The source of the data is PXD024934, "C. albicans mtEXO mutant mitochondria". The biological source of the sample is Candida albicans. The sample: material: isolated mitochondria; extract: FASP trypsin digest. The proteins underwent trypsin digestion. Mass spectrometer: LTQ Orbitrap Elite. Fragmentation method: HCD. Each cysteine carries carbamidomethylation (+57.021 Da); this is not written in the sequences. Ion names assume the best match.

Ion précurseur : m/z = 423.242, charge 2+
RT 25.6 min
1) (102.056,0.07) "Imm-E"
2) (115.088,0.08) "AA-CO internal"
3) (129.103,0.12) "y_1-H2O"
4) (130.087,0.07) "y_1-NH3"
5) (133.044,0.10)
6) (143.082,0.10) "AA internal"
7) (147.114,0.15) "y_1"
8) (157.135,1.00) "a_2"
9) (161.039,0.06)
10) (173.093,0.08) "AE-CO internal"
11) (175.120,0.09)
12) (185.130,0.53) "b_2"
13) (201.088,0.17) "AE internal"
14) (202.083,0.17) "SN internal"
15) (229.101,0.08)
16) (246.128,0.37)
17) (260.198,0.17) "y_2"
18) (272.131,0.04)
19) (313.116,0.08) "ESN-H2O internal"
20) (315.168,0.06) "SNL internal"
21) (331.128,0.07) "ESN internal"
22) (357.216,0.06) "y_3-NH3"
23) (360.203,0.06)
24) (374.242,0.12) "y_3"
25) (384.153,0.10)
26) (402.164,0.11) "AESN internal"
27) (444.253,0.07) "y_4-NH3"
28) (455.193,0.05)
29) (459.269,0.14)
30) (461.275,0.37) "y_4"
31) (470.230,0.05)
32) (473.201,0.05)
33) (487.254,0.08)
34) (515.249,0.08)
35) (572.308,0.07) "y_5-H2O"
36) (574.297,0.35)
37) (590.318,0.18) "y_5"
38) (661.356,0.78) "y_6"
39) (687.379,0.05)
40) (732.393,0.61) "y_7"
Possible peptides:
1. LAAESNLK	99%
Modified residues: none
Elemental formula: C36H64N10O13
Monoisotopic mass: 844.4654 Da
Bond coverage: 7 of 7
Protein match: Aldehyde dehydrogenase (NAD(P)(+)) (ALD5, A0A1D8PGT5)
Measured neutral mass: 844.469 Da
Probable second peptide in the scan: CIDVANR/2 at m/z 424.21, with y_1 = 175.120, y_3 = 360.203, y_4 = 459.269, y_5 = 574.297, y_6 = 687.379